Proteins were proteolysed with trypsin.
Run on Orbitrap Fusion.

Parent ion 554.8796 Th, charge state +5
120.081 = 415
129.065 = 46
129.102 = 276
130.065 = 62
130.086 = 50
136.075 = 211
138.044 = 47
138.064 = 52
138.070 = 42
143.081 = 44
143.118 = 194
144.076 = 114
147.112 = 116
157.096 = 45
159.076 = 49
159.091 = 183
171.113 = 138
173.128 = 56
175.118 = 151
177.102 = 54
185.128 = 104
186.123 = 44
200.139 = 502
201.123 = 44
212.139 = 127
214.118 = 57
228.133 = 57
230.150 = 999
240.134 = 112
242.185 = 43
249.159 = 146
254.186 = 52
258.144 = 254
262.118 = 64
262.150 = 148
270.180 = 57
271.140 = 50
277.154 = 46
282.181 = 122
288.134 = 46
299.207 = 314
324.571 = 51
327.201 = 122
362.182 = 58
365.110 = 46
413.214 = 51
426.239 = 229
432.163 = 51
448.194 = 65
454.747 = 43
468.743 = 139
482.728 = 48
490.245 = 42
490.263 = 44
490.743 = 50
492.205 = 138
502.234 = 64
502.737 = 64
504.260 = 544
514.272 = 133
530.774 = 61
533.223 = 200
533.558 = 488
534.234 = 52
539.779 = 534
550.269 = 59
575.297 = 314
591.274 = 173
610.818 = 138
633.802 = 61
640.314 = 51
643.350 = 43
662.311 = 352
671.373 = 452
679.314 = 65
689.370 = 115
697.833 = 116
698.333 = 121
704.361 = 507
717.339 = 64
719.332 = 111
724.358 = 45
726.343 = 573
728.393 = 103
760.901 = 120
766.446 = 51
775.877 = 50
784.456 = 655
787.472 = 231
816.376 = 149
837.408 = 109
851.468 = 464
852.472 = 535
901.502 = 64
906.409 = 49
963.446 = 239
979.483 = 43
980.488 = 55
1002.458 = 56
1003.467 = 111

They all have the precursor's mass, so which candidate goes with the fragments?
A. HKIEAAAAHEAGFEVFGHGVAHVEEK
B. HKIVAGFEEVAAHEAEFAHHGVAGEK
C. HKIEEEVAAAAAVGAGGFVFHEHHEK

HKIEEEVAAAAAVGAGGFVFHEHHEK, candidate C.

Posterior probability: 99%
Annotation: y13++ (726.343), b9++ (504.260), b10++ (539.779), immonium F (120.081), y11++ (662.311), b11++ (575.297), y1-H2O (129.102), y2-H2O (258.144), y7 (963.446), y6 (816.376), b8++ (468.743), b12++ (610.818), y12++ 13C (698.333), y1 (147.112), y12++ (697.833), y5 (679.314), int. GGF (262.118), y13-H2O++ (717.339), b10-H2O++ (530.774), y10++ (633.802), y4 (550.269), int. AVG (228.133), int. AAA (214.118), y3 (413.214), y1-NH3 (130.086), y14++ (775.877)